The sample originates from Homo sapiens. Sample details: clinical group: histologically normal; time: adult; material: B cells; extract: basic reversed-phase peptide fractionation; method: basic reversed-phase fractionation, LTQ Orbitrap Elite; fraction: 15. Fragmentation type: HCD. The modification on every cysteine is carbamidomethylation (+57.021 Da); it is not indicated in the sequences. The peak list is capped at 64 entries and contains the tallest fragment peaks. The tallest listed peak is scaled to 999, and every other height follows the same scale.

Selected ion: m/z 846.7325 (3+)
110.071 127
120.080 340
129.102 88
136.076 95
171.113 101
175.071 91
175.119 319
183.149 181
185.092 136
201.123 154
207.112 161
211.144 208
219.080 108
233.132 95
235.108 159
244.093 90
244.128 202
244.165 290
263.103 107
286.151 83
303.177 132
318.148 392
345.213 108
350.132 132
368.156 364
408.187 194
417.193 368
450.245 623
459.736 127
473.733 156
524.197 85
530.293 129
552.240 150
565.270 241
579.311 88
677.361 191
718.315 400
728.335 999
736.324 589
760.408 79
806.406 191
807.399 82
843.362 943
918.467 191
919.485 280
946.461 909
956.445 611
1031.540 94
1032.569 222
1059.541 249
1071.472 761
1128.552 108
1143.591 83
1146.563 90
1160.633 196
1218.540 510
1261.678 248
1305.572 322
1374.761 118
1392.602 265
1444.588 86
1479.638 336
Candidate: TEHPSPSPLLSSSFDLDYDFQR
Estimated confidence: 0.99
Could also be: none in contention
PTMs: none
Share of listed intensity explained: 75%
Bonds covered: 17 of 21
Organism: Homo sapiens
Measured neutral mass: 2537.176 Da
Fragment matches:
110.071 127 <H immonium>
120.080 340 <F immonium>
129.102 88 <?>
136.076 95 <Y immonium>
171.113 101 <?>
175.071 91 <internal-SS>
175.119 319 <y1>
183.149 181 <internal-PL-CO>
185.092 136 <internal-PS>
201.123 154 <internal-LS>
207.112 161 <internal-SF-CO>
211.144 208 <internal-PL>
219.080 108 <?>
233.132 95 <?>
235.108 159 <internal-SF>
244.093 90 <?>
244.128 202 <?>
244.165 290 <?>
263.103 107 <internal-FD>
286.151 83 <y2-NH3>
303.177 132 <y2>
318.148 392 <?>
345.213 108 <?>
350.132 132 <internal-SFD>
368.156 364 <b3>
408.187 194 <b8-H2O^2+>
417.193 368 <b8^2+>
450.245 623 <y3>
459.736 127 <?>
473.733 156 <b9^2+>
524.197 85 <?>
530.293 129 <?>
552.240 150 <b5>
565.270 241 <y4>
579.311 88 <internal-PSPSPL>
677.361 191 <?>
718.315 400 <b7-H2O>
728.335 999 <y5>
736.324 589 <b7>
760.408 79 <?>
806.406 191 <?>
807.399 82 <?>
843.362 943 <y6>
918.467 191 <a9>
919.485 280 <?>
946.461 909 <b9>
956.445 611 <y7>
1031.540 94 <?>
1032.569 222 <?>
1059.541 249 <b10>
1071.472 761 <y8>
1128.552 108 <?>
1143.591 83 <?>
1146.563 90 <?>
1160.633 196 <?>
1218.540 510 <y9>
1261.678 248 <?>
1305.572 322 <y10>
1374.761 118 <?>
1392.602 265 <y11>
1444.588 86 <?>
1479.638 336 <y12>